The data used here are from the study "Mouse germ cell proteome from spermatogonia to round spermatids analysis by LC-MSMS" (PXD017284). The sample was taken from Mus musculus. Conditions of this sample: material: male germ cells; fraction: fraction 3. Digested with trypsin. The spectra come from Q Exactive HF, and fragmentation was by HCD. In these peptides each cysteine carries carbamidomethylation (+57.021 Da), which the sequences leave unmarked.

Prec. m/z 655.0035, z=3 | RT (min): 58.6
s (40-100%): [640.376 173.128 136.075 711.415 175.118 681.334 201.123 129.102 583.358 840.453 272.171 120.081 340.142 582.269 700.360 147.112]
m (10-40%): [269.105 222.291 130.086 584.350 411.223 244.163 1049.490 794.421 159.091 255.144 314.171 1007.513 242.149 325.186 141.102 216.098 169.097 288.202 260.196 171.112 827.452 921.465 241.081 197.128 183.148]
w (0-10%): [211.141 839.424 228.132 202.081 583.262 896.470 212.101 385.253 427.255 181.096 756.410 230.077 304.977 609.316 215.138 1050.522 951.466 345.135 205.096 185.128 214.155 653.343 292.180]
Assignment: MHALEVLNSQEAGPTLPR - 0.99
Precursor error: -5.4 ppm | Bonds covered: 12 of 17 | Measured neutral mass: 1961.989 Da | Order not shown by the fragments: M1-H2, L4-E5, N8-Q10, P14-T15
Annotation: 175.118 [y1], 272.171 [y2], 385.253 [y3], 583.358 [y5], 292.180 [y5 2+], 640.376 [y6], 711.415 [y7], 840.453 [y8], 269.105 [b2], 340.142 [b3], 582.269 [b5], 681.334 [b6], 794.421 [b7], 255.144 [y2-NH3], 653.343 [a6], 314.171 [internal ALE]